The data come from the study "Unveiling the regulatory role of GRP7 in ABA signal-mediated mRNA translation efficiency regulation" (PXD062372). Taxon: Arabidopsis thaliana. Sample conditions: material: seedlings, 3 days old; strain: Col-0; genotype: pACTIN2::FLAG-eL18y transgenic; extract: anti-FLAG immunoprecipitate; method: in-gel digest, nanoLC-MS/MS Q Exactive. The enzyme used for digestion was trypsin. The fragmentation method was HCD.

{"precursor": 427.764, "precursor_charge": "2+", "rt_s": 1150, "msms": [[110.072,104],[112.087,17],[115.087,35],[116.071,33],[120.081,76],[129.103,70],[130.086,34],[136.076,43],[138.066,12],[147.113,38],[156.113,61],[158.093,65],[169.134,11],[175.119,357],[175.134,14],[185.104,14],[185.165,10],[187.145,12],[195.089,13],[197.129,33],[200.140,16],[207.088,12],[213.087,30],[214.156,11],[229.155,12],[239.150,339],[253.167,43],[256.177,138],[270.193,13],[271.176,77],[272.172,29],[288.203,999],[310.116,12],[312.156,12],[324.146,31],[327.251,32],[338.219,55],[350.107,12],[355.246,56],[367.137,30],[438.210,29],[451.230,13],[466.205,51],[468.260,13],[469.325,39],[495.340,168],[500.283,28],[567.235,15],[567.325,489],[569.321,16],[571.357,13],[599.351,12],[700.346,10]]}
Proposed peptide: VRVPDIR
Conf.: favoured, 80%
Runners-up: n/a
Observed mass: 853.513 Da
Ion assignments: {"175.119": "y1+ +R", "288.203": "y2+ +I", "500.283": "y4+ +PD", "599.351": "y5+ +V", "256.177": "b2+ +VR", "355.246": "b3+ +V", "567.325": "b5+ +PD", "158.093": "y1-NH3+", "270.193": "y2-H2O+", "271.176": "y2-NH3+", "239.150": "b2-NH3+", "338.219": "b3-NH3+", "327.251": "a3+", "169.134": "int VP-CO", "197.129": "int VP", "213.087": "int PD", "312.156": "int VPD", "468.260": "int RVPD", "112.087": "imm. R-NH3"}